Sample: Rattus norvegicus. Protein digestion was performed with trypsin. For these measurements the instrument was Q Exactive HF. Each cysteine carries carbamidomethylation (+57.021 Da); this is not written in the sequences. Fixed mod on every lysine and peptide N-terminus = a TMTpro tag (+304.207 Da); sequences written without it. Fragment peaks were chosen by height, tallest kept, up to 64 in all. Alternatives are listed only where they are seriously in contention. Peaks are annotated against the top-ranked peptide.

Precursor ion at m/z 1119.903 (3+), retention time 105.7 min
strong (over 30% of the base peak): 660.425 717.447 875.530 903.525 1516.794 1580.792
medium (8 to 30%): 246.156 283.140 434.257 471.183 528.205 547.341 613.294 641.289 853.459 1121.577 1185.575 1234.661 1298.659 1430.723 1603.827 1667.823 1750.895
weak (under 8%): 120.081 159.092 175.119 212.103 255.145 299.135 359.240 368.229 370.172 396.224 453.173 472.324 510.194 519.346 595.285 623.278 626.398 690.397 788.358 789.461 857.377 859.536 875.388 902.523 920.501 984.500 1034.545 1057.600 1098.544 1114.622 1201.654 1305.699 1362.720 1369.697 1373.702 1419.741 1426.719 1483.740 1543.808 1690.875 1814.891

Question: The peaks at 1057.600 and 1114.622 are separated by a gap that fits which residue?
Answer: The gap equals 57.022 and corresponds to glycine (G), which has a residue mass of 57.021.

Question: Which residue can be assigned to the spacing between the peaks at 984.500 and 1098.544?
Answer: They sit 114.044 apart, and that matches asparagine (N) (residue mass 114.043).

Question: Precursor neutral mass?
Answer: That works out to 3356.687 Da: (m/z − 1.00728) × 3.

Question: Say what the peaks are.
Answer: 120.081 Imm-F, 159.092 Imm-W, 175.119 y1, 212.103 int. PGG, 246.156 y2, 283.140 int. PGGA, 299.135 int. PGGS, 359.240 y3, 396.224 int. PGGAI, 434.257 b1, 471.183 int. PGGSGD, 472.324 y4, 519.346 a2, 547.341 b2, 626.398 y6-CH4SO, 660.425 b3, 690.397 y6, 717.447 b4, 789.461 y7-CH4SO, 853.459 y7, 875.530 a5, 903.525 b5, 920.501 y8-CH4SO, 984.500 y8, 1034.545 y9-CH4SO, 1057.600 b7, 1098.544 y9, 1114.622 b8, 1121.577 y10-CH4SO, 1185.575 y10, 1201.654 b9, 1234.661 y11-CH4SO, 1298.659 y11, 1305.699 y12-CH4SO, 1362.720 y13-CH4SO, 1369.697 y12, 1373.702 b11, 1419.741 y14-CH4SO, 1426.719 y13, 1430.723 b12, 1483.740 y14, 1516.794 y15-CH4SO, 1543.808 b13, 1580.792 y15, 1603.827 y16-CH4SO, 1667.823 y16, 1690.875 b14, 1750.895 y17-CH4SO, 1814.891 y17

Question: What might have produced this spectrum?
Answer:
1. EIIGWPGGSGDGIFSPGGAISNMYAM(+15.99)LIAR (0.99)